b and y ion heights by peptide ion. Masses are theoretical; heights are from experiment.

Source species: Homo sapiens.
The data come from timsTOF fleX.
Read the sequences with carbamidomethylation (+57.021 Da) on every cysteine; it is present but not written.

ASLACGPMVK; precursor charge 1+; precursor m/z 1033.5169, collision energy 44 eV
377.222; 66 y3
531.296; 100 y5
657.302; 75 b7
691.327; 38 y6
875.448; 86 y8
887.411; 88 b9

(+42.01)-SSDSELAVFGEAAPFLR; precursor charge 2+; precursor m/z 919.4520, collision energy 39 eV
332.109; 8 b3
419.141; 24 b4
532.324; 100 y4
548.183; 25 b5
603.361; 35 y5
661.268; 37 b6
674.398; 37 y6
732.305; 80 b7
803.441; 24 y7
831.373; 44 b8
860.462; 78 y8
978.441; 21 b9
1007.531; 49 y9
1035.463; 38 b10
1106.599; 26 y10
1177.636; 31 y11
1235.543; 16 b12
1290.720; 22 y12
1306.580; 9 b13
1419.763; 19 y13

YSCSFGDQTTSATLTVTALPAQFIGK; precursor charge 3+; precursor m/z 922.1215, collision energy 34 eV
411.133; 61 b3
464.287; 40 y4
572.840; 65 y11++
645.234; 75 b5
663.382; 38 y6
760.435; 100 y7
817.282; 47 b7
873.519; 96 y8
944.556; 83 y9
1045.604; 48 y10
1046.388; 47 b9
1060.565; 51 y21++
1234.468; 36 b11
1245.720; 60 y12
1305.505; 68 b12
1406.553; 44 b13